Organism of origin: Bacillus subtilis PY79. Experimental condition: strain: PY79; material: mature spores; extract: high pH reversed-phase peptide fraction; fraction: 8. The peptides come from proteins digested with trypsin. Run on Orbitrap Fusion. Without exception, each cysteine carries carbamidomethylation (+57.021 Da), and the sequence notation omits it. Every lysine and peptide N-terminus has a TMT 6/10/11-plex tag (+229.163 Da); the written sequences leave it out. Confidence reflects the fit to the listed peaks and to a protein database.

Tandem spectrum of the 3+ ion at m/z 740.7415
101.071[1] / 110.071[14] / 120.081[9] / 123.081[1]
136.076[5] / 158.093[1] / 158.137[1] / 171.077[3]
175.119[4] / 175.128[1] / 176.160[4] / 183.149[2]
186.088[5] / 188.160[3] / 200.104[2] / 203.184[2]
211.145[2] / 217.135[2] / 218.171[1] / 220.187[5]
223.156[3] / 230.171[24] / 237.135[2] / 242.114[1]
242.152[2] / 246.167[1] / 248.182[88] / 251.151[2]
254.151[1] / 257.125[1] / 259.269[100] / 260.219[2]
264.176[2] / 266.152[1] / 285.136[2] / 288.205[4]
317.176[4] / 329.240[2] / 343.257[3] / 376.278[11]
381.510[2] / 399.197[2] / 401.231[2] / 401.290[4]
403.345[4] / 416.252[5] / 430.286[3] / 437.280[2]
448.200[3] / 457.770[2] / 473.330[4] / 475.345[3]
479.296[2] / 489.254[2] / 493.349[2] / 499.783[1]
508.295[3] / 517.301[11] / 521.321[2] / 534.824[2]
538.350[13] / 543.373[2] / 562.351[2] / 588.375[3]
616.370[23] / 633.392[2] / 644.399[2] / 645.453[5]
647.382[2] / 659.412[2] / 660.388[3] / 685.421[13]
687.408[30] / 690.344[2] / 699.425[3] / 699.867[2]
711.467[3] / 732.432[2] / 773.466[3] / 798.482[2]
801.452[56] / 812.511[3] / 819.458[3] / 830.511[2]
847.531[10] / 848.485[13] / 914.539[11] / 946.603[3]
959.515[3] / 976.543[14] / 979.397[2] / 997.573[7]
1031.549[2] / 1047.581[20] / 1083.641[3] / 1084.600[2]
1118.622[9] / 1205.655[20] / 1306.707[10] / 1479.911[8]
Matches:
#1 WTVANLTSAAQYFHILR [99%]
Monoisotopic mass: 2219.2054 Da; Precursor error: -1.2 ppm; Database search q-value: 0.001; Protein match: 2-oxoglutarate dehydrogenase E1 component (odhA, P23129); Location: 750-766; Termini: one end was not made by the enzyme
Labelled peaks: y1 (175.119) | y2 (288.205) | y3 (401.290) | y4 (538.350) | y5 (685.421) | y6 (848.485) | y7 (976.543) | y8 (1047.581) | y9 (1118.622) | y10 (1205.655) | y11 (1306.707) | b1 (416.252) | b2 (517.301) | b3 (616.370) | b4 (687.408) | b5 (801.452) | b6 (914.539) | y1-NH3 (158.093) | y4-NH3 (521.321) | y7-NH3 (959.515) | b7-H2O (997.573) | b8-H2O (1084.600) | a3 (588.375) | a4 (659.412) | internal-AN (186.088) | internal-AQ (200.104) | internal-HI-CO (223.156) | internal-HI (251.151) | internal-FH (285.136) | internal-YFH (448.200) | imm. Q (101.071) | imm. H (110.071) | imm. F (120.081) | imm. Y (136.076) | cleaved tag (230.171)